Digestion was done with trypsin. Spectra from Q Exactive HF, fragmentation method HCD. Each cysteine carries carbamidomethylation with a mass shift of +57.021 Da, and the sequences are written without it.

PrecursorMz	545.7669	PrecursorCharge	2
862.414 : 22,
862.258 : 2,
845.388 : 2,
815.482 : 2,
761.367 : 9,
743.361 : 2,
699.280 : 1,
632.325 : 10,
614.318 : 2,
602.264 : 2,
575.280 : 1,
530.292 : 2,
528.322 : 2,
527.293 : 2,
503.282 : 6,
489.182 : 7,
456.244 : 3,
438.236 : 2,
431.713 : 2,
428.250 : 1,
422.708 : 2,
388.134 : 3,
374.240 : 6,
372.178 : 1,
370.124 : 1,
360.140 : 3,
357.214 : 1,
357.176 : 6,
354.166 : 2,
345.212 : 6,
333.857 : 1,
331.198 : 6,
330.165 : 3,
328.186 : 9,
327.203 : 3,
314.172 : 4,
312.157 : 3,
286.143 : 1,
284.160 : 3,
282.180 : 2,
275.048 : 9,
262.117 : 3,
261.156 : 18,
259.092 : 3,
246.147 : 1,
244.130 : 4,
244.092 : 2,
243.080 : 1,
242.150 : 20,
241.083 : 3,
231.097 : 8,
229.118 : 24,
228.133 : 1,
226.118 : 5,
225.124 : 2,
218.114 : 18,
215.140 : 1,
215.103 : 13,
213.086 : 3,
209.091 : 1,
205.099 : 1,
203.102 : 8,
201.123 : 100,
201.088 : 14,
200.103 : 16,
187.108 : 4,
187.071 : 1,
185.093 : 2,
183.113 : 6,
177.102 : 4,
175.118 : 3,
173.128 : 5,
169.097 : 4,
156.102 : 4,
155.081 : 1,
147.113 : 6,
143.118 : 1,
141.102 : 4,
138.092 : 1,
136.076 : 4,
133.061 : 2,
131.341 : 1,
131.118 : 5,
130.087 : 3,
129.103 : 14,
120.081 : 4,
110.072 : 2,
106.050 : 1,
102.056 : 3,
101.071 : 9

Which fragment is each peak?
147.113 y1 +K; 261.156 y2 +N; 374.240 y3 +I; 503.282 y4 +E; 632.325 y5 +E; 761.367 y6 +E; 862.414 y7 +T; 431.713 y7++; 229.118 b2 +DL; 330.165 b3 +T; 129.103 y1-H2O; 130.087 y1-NH3; 244.130 y2-NH3; 357.214 y3-NH3; 614.318 y5-H2O; 743.361 y6-H2O; 372.178 y6-H2O++; 845.388 y7-NH3; 422.708 y7-H2O++; 312.157 b3-H2O; 699.280 b6-H2O; 201.123 a2; 203.102 internal-TE-CO; 213.086 internal-TE-H2O; 215.140 internal-LT; 228.133 internal-IN; 231.097 internal-TE; 241.083 internal-EE-H2O; 259.092 internal-EE; 357.176 internal-EIN; 360.140 internal-TEE; 370.124 internal-EEE-H2O; 388.134 internal-EEE; 489.182 internal-TEEE; 102.056 E immonium

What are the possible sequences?
DLTEEEINK
Confidence in the match: confident, 99%

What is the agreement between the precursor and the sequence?
Compared with the calculated m/z (545.7668), the error amounts to +0.2 ppm.